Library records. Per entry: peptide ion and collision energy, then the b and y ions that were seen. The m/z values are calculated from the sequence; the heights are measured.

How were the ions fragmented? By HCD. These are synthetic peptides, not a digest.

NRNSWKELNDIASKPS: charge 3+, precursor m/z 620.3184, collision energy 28
203.103;100 (y2)
828.926;41 (b14++)
458.225;23 (b7++)
629.302;23 (b10++)
658.306;23 (b5)
489.267;18 (y5)
514.767;18 (b8++)
106.050;9 (y1)
331.198;9 (y3)
571.789;9 (b9++)
685.844;9 (b11++)
717.378;9 (y7)
721.363;9 (b12++)
831.421;9 (y8)
472.226;5 (b4)
764.879;5 (b13++)
786.401;5 (b6)
915.443;5 (b7)

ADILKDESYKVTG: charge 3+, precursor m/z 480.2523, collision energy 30
570.301;100 (y10++)
513.759;90 (y9++)
187.071;79 (b2)
177.087;62 (y2)
626.843;62 (y11++)
684.356;42 (y12++)
898.415;39 (y8)
404.250;27 (y4)
567.314;23 (y5)
300.155;21 (b3)
1026.510;20 (y9)
654.346;18 (y6)
276.155;13 (y3)
783.388;11 (y7)
656.361;6 (b6)
785.404;6 (b7)
413.239;3 (b4)
631.835;3 (b11++)
872.436;3 (b8)
1035.499;3 (b9)
1139.594;3 (y10)
284.160;2 (y5++)
682.359;2 (b12++)
327.676;1 (y6++)

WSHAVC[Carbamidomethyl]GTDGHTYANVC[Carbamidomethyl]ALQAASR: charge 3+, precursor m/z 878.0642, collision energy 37
876.436;100 (y8)
1323.647;76 (y12)
1089.547;74 (y10)
1160.584;73 (y11)
411.178;49 (b3)
1424.695;47 (y13)
716.405;39 (y7)
975.504;36 (y9)
482.215;31 (b4)
175.119;26 (y1)
645.368;26 (y6)
532.284;24 (y5)
404.225;23 (y4)
581.283;16 (b5)
741.314;15 (b6)
333.188;13 (y3)
1071.431;13 (b10)
899.383;12 (b8)
1026.455;10 (y19++)
262.151;8 (y2)
1618.775;8 (y15)
655.273;7 (b12++)
604.749;6 (b11++)
829.344;6 (b15++)
781.381;5 (y14++)
1014.410;5 (b9)
946.439;4 (y18++)

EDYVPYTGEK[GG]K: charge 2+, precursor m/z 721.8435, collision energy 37
936.479;100 (y7)
245.077;95 (b2)
389.251;42 (y2)
676.362;36 (y5)
408.140;33 (b3)
575.315;22 (y4)
839.426;19 (y6)
468.743;6 (y7++)
518.293;6 (y3)
1035.547;3 (y8)
147.113;2 (y1)

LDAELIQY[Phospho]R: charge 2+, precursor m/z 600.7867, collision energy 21
659.291;100 (y4)
546.207;74 (y3)
772.375;62 (y5)
429.198;48 (b4)
542.282;48 (b5)
486.731;39 (y7++)
972.455;32 (y7)
229.118;30 (b2)
655.366;25 (b6)
300.155;21 (b3)
418.149;21 (y2)
901.418;18 (y6)
1087.482;13 (y8)
175.119;6 (y1)
544.245;5 (y8++)
783.425;5 (b7)
386.691;3 (y5++)
451.213;2 (y6++)
1026.454;2 (b8)

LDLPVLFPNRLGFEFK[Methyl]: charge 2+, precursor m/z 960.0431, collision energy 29
845.988;100 (y14++)
789.446;40 (y13++)
308.197;28 (y2)
1121.610;21 (y9)
1268.679;13 (y10)
1611.889;10 (b14)
538.324;8 (b5)
1381.763;8 (y11)
1577.884;7 (y13)
161.128;5 (y1)
342.202;5 (b3)
651.408;3 (b6)
691.385;3 (y11++)
229.118;2 (b2)
634.843;2 (y10++)
798.476;2 (b7)
1758.958;2 (b15)

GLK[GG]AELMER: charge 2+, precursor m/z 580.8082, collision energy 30
748.366;100 (y6)
495.755;57 (y7++)
413.251;40 (b3)
677.329;35 (y5)
990.504;25 (y7)
548.286;19 (y4)
552.297;14 (y8++)
435.202;13 (y3)
175.119;10 (y1)
304.162;7 (y2)
484.288;7 (b4)
171.113;5 (b2)
613.330;2 (b5)
726.414;2 (b6)
857.455;1 (b7)
986.498;1 (b8)

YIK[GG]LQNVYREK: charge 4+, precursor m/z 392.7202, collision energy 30
595.320;100 (y4)
525.291;38 (y8++)
808.431;37 (y6)
694.388;26 (y5)
404.719;19 (y6++)
432.257;19 (y3)
347.698;17 (y5++)
277.155;15 (b2)
468.749;15 (y7++)
936.490;13 (y7)
147.113;12 (y1)
298.164;10 (y4++)
519.293;10 (b3)
1049.574;8 (y8)
260.150;6 (b3++)
646.359;5 (y9++)
232.134;3 (y5+++)
431.242;3 (y9+++)
646.859;3 (b9++)

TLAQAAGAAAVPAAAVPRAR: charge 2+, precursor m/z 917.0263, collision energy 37
908.542;100 (y9)
215.139;50 (b2)
1277.744;35 (y14)
1078.648;31 (y11)
1419.818;31 (y16)
175.119;27 (y1)
286.176;24 (b3)
1149.685;24 (y12)
499.310;21 (y4)
1348.781;21 (y15)
485.272;20 (b5)
809.960;20 (y18++)
866.502;19 (y19++)
414.235;17 (b4)
674.894;15 (y15++)
755.405;15 (b9)
556.309;13 (b6)